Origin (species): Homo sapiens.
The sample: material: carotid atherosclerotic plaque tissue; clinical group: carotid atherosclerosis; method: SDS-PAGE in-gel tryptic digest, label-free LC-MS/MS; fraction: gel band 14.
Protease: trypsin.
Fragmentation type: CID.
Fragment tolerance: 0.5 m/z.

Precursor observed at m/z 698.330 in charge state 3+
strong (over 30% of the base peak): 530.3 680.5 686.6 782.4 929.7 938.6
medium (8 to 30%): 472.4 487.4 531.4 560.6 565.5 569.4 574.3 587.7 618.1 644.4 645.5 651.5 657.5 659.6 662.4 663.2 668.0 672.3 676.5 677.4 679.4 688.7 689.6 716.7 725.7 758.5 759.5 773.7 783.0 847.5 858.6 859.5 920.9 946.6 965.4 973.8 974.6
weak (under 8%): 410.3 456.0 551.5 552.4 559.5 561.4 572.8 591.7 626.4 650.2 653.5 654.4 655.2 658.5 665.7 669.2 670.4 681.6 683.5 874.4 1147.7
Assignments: y5 at 530.3; y6 at 644.4; y7 at 758.5; y8 at 859.5; y9 at 946.6; y12(2+) at 668.0; b5 at 672.3; b7 at 858.6; b8(2+) at 487.4; b9 at 1147.7; b9(2+) at 574.3; b12(2+) at 725.7; b13(2+) at 782.4; b16(2+) at 938.6; y6-H2O at 626.4; b5-H2O at 654.4; b9-H2O(2+) at 565.5; b13-H2O(2+) at 773.7; b16-H2O(2+) at 929.7; b10(2+) or y11(2+) at 618.1; y6 M+1 at 645.5
Rank 1: C(+57.02)REILSVDC(+71.04)STNNPSQAK, probability 90%
Mods: carbamidomethylation on C1 and propionamide on C9; Molecular formula: C83H141N27O32S2; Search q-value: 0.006; Measured neutral mass: 2091.968 Da; Residues whose order the peaks leave open: C1-L5, P14-Q16, A17-K18